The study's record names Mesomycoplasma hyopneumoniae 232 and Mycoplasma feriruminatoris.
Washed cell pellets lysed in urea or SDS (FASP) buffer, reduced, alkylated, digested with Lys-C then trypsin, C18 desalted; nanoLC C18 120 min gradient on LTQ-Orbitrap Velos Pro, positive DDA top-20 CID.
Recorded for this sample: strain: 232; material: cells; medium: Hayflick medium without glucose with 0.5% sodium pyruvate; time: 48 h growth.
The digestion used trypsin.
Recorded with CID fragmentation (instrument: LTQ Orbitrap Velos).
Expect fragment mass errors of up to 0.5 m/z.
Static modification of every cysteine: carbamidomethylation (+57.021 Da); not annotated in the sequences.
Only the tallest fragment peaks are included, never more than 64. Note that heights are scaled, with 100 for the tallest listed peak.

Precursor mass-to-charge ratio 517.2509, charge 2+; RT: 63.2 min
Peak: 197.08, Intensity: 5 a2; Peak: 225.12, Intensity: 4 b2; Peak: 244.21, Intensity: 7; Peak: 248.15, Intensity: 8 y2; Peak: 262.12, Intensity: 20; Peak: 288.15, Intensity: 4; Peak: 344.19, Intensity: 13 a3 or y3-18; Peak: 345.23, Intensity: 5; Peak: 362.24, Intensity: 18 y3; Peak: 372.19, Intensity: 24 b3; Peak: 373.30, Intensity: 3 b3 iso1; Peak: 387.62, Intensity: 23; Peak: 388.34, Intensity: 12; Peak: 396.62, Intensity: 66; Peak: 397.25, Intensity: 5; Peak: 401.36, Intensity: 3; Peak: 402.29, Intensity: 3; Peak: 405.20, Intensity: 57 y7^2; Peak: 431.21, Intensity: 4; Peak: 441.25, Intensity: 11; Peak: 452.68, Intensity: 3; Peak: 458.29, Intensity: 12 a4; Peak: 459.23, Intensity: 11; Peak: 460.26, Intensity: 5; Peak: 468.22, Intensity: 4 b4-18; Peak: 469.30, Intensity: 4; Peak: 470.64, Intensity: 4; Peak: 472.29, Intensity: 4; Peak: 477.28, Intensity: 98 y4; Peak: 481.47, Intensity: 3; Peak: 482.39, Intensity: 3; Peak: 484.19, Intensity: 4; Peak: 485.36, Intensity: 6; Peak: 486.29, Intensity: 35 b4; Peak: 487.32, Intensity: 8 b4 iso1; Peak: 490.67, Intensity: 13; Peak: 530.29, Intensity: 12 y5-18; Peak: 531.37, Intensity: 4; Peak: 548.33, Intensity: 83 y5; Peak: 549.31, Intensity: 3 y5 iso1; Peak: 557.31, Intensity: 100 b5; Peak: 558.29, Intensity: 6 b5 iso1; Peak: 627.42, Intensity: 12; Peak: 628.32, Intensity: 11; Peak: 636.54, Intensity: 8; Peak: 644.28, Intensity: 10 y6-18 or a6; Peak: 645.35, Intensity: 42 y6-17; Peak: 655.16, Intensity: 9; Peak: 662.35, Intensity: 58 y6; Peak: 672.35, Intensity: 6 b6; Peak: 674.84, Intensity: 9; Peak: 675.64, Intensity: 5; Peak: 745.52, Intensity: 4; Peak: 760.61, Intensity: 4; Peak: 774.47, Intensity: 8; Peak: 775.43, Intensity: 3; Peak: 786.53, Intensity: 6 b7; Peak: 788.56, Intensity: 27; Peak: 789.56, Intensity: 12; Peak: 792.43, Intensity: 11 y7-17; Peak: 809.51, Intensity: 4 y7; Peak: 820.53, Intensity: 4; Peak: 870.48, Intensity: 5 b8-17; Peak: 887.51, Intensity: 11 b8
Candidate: [-17.0265]-QLFNADNTK
How sure: almost certain, 99%
Alternatives: none
Modified residues: cyclisation to pyroglutamate on the N-terminus
Theoretical neutral mass: 1032.4876 Da
Mass error: -0.4 ppm
Explained intensity: 65%
Cleavages seen: 7 of 8
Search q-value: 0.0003
Protein match: Uncharacterized protein (mhp385, Q600R9)
Taxon: Mesomycoplasma hyopneumoniae
Residues whose order the peaks leave open: Q1-L2